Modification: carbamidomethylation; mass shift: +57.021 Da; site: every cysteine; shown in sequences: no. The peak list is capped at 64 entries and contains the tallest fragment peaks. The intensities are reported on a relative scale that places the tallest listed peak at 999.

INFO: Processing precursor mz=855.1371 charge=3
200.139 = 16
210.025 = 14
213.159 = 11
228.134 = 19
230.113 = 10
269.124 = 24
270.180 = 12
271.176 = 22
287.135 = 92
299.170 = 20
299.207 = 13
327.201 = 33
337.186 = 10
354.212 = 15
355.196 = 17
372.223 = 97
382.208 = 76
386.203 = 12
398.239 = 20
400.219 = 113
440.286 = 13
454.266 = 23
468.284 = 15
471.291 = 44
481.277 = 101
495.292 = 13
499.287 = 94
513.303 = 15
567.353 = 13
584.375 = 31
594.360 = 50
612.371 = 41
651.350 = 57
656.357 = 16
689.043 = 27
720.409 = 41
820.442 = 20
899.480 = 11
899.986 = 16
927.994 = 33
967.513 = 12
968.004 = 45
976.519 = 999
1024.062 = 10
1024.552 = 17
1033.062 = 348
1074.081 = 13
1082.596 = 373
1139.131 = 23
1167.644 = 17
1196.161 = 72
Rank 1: TAGGIVLPGSAAEKPNRGEVVAVGTGR
ID confidence: strong, 90%
Error: +0.7 ppm; Share of listed intensity explained: 91%; Cleavages seen: 11 of 26; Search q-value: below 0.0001; From protein: Co-chaperonin GroES (groES, P30720); Location: 21-47; Protein's organism: Pseudomonas aeruginosa; Measured neutral mass: 2562.389 Da; Order not fixed by the main ion series: T1-A2, S10-A11, A12-E13, P15-R27
Labelled peaks:
200.139 = 16 [?]
210.025 = 14 [?]
213.159 = 11 [int. IV]
228.134 = 19 [int. GGI]
230.113 = 10 [b3]
269.124 = 24 [b4-H2O]
270.180 = 12 [int. GIV]
271.176 = 22 [?]
287.135 = 92 [b4]
299.170 = 20 [int. AGGI]
299.207 = 13 [?]
327.201 = 33 [int. GGIV]
337.186 = 10 [int. EKP-H2O]
354.212 = 15 [?]
355.196 = 17 [int. EKP]
372.223 = 97 [a5]
382.208 = 76 [b5-H2O]
386.203 = 12 [?]
398.239 = 20 [?]
400.219 = 113 [b5]
440.286 = 13 [?]
454.266 = 23 [?]
468.284 = 15 [?]
471.291 = 44 [a6]
481.277 = 101 [b6-H2O]
495.292 = 13 [?]
499.287 = 94 [b6]
513.303 = 15 [?]
567.353 = 13 [?]
584.375 = 31 [a7]
594.360 = 50 [b7-H2O]
612.371 = 41 [b7]
651.350 = 57 [?]
656.357 = 16 [y13++]
689.043 = 27 [?]
720.409 = 41 [y14++]
820.442 = 20 [y16++]
899.480 = 11 [y18++]
899.986 = 16 [y18++ 13C]
927.994 = 33 [y19++]
967.513 = 12 [y20-H2O++]
968.004 = 45 [y20-NH3++]
976.519 = 999 [y20++]
1024.062 = 10 [y21-H2O++]
1024.552 = 17 [y21-NH3++]
1033.062 = 348 [y21++]
1074.081 = 13 [y22-NH3++]
1082.596 = 373 [y22++]
1139.131 = 23 [y23++]
1167.644 = 17 [y24++]
1196.161 = 72 [y25++]

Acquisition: The material is from Pseudomonas aeruginosa PAO1. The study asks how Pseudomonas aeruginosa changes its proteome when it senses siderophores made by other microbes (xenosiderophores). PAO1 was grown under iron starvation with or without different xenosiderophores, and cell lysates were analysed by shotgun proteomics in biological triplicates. Cleaved with trypsin. Instrument used: Q Exactive.